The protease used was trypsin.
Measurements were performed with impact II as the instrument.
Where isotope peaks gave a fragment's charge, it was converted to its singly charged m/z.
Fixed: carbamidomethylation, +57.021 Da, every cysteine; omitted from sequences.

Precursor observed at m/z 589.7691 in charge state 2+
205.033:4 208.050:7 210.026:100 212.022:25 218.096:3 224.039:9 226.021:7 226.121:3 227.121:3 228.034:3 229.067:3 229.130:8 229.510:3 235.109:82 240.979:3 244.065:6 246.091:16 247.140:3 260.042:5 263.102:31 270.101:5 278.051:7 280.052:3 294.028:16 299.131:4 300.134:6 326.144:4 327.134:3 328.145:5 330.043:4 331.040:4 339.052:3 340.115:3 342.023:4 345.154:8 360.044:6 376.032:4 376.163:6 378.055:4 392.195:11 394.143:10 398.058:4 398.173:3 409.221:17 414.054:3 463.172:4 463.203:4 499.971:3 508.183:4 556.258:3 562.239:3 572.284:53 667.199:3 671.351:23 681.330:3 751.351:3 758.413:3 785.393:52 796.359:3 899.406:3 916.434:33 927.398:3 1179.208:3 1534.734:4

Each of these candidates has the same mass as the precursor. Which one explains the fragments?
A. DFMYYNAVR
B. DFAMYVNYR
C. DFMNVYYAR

DFMNVYYAR, labeled C. b and y ions with a match: 4 for A, 2 for B and 8 for C.

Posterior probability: 0.99
Peak assignments:
internal-MN-CO: 218.096
y2-NH3: 229.130
a2: 235.109
internal-MN: 246.091
b2: 263.102
internal-YY: 327.134
y3-NH3: 392.195
b3: 394.143
internal-YYA: 398.173
y3: 409.221
b4: 508.183
y4: 572.284
y5: 671.351
y6: 785.393
y7-NH3: 899.406
y7: 916.434